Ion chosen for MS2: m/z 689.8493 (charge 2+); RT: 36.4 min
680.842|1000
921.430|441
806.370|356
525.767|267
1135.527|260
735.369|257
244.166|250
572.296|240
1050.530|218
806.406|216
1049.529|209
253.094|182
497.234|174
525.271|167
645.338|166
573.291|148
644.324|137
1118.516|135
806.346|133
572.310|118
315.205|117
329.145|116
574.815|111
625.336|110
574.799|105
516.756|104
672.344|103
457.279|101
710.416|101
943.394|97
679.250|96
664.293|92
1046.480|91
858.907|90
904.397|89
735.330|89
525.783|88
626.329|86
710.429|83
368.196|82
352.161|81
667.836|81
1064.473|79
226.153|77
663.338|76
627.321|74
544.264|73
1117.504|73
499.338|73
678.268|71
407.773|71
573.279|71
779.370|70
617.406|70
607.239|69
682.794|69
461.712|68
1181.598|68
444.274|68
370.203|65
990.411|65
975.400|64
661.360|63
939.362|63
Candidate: ETVKDAYDAAAPK (prob. 99%)
Calculated mass: 1377.6776 Da; Precursor mass error: +4.7 ppm; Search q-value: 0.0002; Observed mass: 1377.684 Da; Cleavage: one end was not made by the enzyme; Residues whose order the peaks leave open: P12-K13
Identified fragments: precursor-H2O 2+ 680.842, y9 921.430, b11 1135.527, y7 735.369, y2 244.166, y10 isotope 1050.530, y8 806.406, y10 1049.529, b9 2+ 497.234, y10 2+ 525.271, b5 573.291, b6 644.324, b11-NH3 1118.516, y6 572.310, y3 315.205, internal DAAA 329.145, y12 2+ 625.336, y11 2+ 574.799, y10-NH3 2+ 516.756, y5 457.279, b10-H2O 1046.480, b8-H2O 904.397, b10 1064.473, y2-H2O 226.153, b11-H2O 1117.504, b8 2+ 461.712

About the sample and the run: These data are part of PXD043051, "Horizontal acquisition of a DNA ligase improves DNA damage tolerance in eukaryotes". The material is from Adineta vaga. Recorded for this sample: material: whole animal soluble protein extract. Protease: trypsin. The measurements were made on timsTOF Pro.